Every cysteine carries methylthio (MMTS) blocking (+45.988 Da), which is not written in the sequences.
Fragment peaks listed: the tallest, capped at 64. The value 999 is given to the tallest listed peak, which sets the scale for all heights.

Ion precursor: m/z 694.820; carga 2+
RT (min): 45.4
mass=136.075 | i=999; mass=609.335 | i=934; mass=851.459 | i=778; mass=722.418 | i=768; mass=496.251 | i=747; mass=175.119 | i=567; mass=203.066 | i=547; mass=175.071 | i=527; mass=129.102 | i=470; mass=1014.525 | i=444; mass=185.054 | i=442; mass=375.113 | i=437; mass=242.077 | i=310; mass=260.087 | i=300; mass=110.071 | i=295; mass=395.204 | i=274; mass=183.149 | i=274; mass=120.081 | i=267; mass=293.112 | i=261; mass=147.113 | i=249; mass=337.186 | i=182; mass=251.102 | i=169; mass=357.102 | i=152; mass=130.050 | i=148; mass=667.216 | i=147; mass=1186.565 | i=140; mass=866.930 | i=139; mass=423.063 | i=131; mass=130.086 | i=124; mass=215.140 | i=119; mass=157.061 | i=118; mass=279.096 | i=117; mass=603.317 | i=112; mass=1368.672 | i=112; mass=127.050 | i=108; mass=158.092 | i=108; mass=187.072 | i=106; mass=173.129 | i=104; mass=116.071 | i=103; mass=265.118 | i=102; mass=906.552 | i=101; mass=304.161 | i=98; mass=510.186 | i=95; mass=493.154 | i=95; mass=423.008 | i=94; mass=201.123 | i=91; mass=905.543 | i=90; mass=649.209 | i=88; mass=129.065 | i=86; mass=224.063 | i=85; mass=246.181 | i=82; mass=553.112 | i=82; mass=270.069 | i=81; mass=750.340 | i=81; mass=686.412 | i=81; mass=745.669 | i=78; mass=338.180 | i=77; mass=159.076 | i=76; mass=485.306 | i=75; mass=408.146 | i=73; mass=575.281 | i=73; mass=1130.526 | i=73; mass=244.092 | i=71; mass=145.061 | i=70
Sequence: DSGDYEIITGYR [99%]
Elemental formula: C60H89N15O23
Share of listed intensity explained: 68%
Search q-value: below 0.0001
Ion assignments:
| m/z | ion |
|---|---|
| 175.119 | y1 |
| 338.180 | y2 |
| 395.204 | y3 |
| 496.251 | y4 |
| 609.335 | y5 |
| 722.418 | y6 |
| 851.459 | y7 |
| 1014.525 | y8 |
| 1186.565 | y10 |
| 203.066 | b2 |
| 260.087 | b3 |
| 375.113 | b4 |
| 667.216 | b6 |
| 158.092 | y1-NH3 |
| 185.054 | b2-H2O |
| 242.077 | b3-H2O |
| 357.102 | b4-H2O |
| 649.209 | b6-H2O |
| 175.071 | a2 |
| 127.050 | SG-H2O internal |
| 145.061 | SG internal |
| 159.076 | TG internal |
| 215.140 | IT internal |
| 251.102 | DY-CO internal |
| 265.118 | YE-CO internal |
| 279.096 | DY internal |
| 293.112 | YE internal |
| 136.075 | imm Y |

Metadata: The specimen is from Diaphorina citri. Digested with trypsin. Instrument: Q Exactive.